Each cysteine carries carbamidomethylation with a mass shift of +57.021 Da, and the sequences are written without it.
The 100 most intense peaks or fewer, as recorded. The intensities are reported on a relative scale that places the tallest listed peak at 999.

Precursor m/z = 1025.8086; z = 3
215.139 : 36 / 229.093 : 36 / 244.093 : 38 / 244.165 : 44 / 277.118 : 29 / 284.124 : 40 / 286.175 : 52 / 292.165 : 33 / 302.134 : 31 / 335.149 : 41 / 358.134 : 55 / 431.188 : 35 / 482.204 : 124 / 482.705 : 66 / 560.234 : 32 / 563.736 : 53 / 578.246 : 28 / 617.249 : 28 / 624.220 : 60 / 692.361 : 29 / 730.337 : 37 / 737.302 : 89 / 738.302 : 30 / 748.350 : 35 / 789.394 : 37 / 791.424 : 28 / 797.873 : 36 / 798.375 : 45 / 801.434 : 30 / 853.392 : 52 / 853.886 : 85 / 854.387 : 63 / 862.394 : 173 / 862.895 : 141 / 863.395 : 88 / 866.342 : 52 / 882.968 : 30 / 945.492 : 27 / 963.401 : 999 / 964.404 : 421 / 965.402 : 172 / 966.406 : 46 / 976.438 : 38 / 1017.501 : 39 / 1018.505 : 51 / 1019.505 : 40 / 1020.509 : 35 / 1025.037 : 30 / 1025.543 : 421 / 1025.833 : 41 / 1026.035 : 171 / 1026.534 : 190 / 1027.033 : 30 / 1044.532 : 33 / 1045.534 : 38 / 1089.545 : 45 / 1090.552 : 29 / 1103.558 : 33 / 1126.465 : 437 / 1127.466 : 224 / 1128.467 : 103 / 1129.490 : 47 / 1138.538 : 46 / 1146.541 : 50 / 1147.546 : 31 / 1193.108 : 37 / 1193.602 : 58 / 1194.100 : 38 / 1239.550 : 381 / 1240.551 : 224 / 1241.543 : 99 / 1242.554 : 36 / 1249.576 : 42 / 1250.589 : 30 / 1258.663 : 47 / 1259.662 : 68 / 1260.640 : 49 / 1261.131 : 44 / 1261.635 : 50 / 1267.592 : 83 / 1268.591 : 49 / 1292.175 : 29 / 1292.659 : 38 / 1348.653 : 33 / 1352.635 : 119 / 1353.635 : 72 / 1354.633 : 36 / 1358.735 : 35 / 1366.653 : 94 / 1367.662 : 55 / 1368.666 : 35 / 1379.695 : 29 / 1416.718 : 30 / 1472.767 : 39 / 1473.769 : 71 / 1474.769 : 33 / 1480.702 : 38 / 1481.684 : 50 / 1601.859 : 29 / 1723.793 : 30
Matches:
#1 EATFEGIDKFEVNNEILYPEICECR - 0.99
Modifications: only the fixed ones | Elemental formula: C134H203N33O46S2 | Precursor error: +1.2 ppm | Share of listed intensity explained: 69% | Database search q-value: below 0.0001 | Neutral mass: 3074.404 Da | Order not shown by the fragments: E1-T3, F4-E5, G6-I7, D8-F10, C22-E23, C24-R25
Labelled peaks: y2 +CR at 335.149, y4 +CE at 624.220, y5 +I at 737.302, y6 +E at 866.342, y7 +P at 963.401, y7^2+ at 482.204, y8 +Y at 1126.465, y8^2+ at 563.736, y9 +L at 1239.550, y10 +I at 1352.635, y11 +E at 1481.684, y12^2+ +N at 798.375, y20^2+ at 1249.576, b3 +EAT at 302.134, b5 +FE at 578.246, b7 +GI at 748.350, b10 +DKF at 1138.538, b11 +E at 1267.592, b12 +V at 1366.653, b13 +N at 1480.702, b14^2+ +N at 797.873, b15 +E at 1723.793, b15^2+ at 862.394, b3-H2O at 284.124, b4-H2O at 431.188, b5-H2O at 560.234, b6-H2O at 617.249, b7-H2O at 730.337, b12-H2O at 1348.653, b15-H2O^2+ at 853.392, b15-NH3^2+ at 853.886, internal-NN at 229.093, internal-NE at 244.093, internal-FE at 277.118, internal-NNE at 358.134, y7^2+ iso1 at 482.705, y5 iso1 at 738.302, b15-NH3^2+ iso1 at 854.387, b15^2+ iso1 at 862.895, b15^2+ iso2 at 863.395, y7 iso1 at 964.404, y7 iso2 at 965.402, y7 iso3 at 966.406, y8 iso1 at 1127.466, y8 iso2 at 1128.467, y9 iso1 at 1240.551, y9 iso2 at 1241.543, y9 iso3 at 1242.554, b11 iso1 at 1268.591, y10 iso1 at 1353.635, y10 iso2 at 1354.633, b12 iso1 at 1367.662, b12 iso2 at 1368.666

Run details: The sample analysed here came from Nasonia vitripennis. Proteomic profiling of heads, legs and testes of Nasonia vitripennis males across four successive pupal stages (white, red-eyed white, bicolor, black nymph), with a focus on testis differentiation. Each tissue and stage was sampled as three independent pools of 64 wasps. The enzyme used for digestion was trypsin. Spectra from Q Exactive HF.